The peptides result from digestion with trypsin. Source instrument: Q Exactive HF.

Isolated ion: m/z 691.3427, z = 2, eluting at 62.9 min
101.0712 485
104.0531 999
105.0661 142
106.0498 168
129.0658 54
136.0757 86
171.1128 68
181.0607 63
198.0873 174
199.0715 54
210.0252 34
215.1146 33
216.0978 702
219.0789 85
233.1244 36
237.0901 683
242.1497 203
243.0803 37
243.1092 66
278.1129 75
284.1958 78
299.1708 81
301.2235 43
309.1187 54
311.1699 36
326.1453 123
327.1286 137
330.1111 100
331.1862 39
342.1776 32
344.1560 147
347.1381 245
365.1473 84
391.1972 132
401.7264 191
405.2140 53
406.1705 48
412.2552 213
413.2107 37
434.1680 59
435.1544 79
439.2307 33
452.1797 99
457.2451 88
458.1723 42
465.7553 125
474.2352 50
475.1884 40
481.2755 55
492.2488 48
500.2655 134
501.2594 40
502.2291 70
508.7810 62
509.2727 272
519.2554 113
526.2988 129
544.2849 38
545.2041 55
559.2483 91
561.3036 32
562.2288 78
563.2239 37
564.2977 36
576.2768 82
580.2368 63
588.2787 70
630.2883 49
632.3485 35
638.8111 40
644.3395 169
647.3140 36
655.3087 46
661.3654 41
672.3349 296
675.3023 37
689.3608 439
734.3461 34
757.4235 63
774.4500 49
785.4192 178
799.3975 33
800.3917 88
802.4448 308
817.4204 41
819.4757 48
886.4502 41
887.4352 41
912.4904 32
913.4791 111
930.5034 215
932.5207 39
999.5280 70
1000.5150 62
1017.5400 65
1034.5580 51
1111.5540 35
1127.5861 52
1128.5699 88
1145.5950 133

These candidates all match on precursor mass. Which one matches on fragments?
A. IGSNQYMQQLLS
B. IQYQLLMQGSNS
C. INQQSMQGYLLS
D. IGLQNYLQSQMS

D, peptide IGLQNYLQSQMS. A count of matched b and y ions gives 2 for A, 3 for B, 1 for C and 14 for D.

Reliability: 99%
Peak assignments: 101.0712 = immonium Q | 104.0531 = immonium M | 106.0498 = y1 | 136.0757 = immonium Y | 171.1128 = b2 | 198.0873 = internal-QS-18 | 215.1146 = internal-QN-28 | 216.0978 = internal-QS | 219.0789 = y2-18 | 237.0901 = y2 | 242.1497 = internal-LQ | 243.1092 = internal-QN | 278.1129 = internal-NY | 284.1958 = b3 | 299.1708 = internal-GLQ | 326.1453 = internal-QSQ-18 | 344.1560 = internal-QSQ | 347.1381 = y3-18 | 365.1473 = y3 | 391.1972 = internal-NYL | 405.2140 = internal-YLQ | 406.1705 = internal-QNY | 412.2552 = b4 | 413.2107 = internal-GLQN | 434.1680 = y4-18 | 435.1544 = y4-17 | 452.1797 = y4 | 509.2727 = b5-17 | 519.2554 = internal-LQNY | 526.2988 = b5 | 562.2288 = y5-18 | 580.2368 = y5 | 661.3654 = a6 | 672.3349 = b6-17 | 689.3608 = b6 | 774.4500 = a7 | 785.4192 = b7-17 | 802.4448 = b7 | 912.4904 = b8-18 | 913.4791 = b8-17 | 930.5034 = b8 | 999.5280 = b9-18 | 1000.5150 = b9-17 | 1017.5400 = b9 | 1127.5861 = b10-18 | 1128.5699 = b10-17 | 1145.5950 = b10